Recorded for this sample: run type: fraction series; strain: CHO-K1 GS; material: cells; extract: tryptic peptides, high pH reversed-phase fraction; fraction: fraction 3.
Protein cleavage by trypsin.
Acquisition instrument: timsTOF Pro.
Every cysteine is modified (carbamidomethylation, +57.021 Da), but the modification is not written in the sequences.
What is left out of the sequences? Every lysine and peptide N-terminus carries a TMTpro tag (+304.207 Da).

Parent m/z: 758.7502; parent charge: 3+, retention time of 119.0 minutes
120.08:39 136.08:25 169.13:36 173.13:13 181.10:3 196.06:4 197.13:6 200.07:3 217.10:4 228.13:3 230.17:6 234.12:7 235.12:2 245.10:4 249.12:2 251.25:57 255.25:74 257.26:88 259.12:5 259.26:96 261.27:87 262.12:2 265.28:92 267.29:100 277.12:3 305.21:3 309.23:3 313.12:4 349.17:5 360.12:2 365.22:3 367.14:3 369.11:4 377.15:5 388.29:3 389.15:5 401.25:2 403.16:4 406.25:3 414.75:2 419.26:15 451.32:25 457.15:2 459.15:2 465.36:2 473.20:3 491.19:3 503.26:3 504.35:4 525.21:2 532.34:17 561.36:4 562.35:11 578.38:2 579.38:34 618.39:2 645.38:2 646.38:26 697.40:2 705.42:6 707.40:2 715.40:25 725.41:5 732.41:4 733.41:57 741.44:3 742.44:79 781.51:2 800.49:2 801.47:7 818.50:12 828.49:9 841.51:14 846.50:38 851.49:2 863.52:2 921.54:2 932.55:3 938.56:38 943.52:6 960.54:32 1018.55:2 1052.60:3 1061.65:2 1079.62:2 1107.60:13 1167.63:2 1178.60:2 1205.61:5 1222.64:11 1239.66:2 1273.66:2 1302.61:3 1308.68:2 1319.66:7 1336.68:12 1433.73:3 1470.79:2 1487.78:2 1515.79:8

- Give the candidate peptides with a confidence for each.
  NINSINFDNPVYQK
How sure: 0.99

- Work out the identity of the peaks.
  {"y(3)": 742.44, "b(4)": 733.41, "imm. F": 120.08, "y(5)": 938.56, "b(5)": 846.50, "internal-PV-CO": 169.13, "y(2)": 579.38, "b(6)": 960.54, "b(3)": 646.38, "imm. Y": 136.08, "b(4)-H2O": 715.40, "y(1)": 451.32, "b(2)": 532.34, "b(1)": 419.26, "y(4)": 841.51, "b(7)": 1107.60, "a(5)": 818.50, "b(9)": 1336.68, "b(8)": 1222.64, "y(2)-NH3": 562.35, "b(5)-H2O": 828.49, "internal-NF-CO": 234.12, "b(9)-NH3": 1319.66, "internal-PV": 197.13, "a(4)": 705.42, "b(6)-NH3": 943.52, "internal-NFD": 377.15, "b(8)-NH3": 1205.61, "y(3)-NH3": 725.41, "y(2)-H2O": 561.36, "a(2)": 504.35, "b(10)": 1433.73, "a(6)": 932.55, "internal-IN": 228.13, "tag ion": 305.21, "y(6)": 1052.60, "internal-NFDN": 491.19, "y(7)": 1167.63, "y(5)-NH3": 921.54, "a(7)": 1079.62, "a(3)": 618.39, "internal-NF": 262.12, "a(9)": 1308.68}

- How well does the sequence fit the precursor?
  The computed m/z is 758.7507; the error is therefore -0.6 ppm.

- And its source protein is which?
  Low-density lipoprotein receptor (LDLR, P35950), residues 811 to 824 (not unique: other genes encoding it, 2).

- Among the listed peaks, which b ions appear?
  b1, b2, b3, b4, b5, b6, b7, b8, b9 and b10.